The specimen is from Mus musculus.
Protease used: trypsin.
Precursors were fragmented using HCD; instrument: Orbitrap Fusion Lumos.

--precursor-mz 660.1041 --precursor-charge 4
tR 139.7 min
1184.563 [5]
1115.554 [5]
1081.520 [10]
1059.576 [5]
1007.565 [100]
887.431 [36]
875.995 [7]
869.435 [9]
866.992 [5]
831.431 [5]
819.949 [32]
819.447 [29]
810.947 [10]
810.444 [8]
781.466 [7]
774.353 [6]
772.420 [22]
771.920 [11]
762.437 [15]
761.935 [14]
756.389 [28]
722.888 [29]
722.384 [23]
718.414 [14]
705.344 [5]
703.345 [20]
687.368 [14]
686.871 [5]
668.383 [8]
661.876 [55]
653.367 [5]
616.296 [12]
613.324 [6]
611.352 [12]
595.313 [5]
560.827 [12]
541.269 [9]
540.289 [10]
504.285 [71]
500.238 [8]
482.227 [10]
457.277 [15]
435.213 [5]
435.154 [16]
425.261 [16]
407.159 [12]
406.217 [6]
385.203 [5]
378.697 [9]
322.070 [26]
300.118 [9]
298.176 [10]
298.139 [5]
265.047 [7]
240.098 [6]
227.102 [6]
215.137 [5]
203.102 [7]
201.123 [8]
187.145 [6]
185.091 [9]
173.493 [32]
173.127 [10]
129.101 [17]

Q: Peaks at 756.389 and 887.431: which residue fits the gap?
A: The residue mass of methionine (M) is 131.040, which matches the gap of 131.042.

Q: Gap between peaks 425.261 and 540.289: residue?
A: Spacing 115.028 -> aspartate (D), residue mass 115.027.

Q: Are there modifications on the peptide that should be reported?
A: No modification to report.

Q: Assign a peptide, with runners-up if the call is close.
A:
- LKGSAPSDMLDSLTTIPELKDHLR (confidence 99%)

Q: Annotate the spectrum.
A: int SL-CO (173.127) | int PS (185.091) | int LT-CO (187.145) | int SL (201.123) | int TT (203.102) | int LT (215.137) | int PE (227.102) | int PSD (300.118) | b_8++ (378.697) | y_3 (425.261) | b_9-H2O++ (435.213) | b_5 (457.277) | y_8++ (504.285) | y_4 (540.289) | y_9++ (560.827) | y_10++ (611.352) | y_11-NH3++ (653.367) | y_11++ (661.876) | y_5 (668.383) | y_12++ (718.414) | b_8 (756.389) | y_13++ (761.935) | y_13++ isotope (762.437) | y_6 (781.466) | y_14-H2O++ (810.444) | y_14-H2O++ isotope (810.947) | y_14++ (819.447) | y_14++ isotope (819.949) | y_15-H2O++ (866.992) | y_15++ (875.995) | b_9 (887.431) | y_8 (1007.565) | b_12-H2O (1184.563)

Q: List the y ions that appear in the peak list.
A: y3, y4, y5, y6, y8, y9, y10, y11, y12, y13, y14 and y15.

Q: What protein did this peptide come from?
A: Fermitin family homolog 3 (Fermt3, Q8K1B8), residues 334 to 357.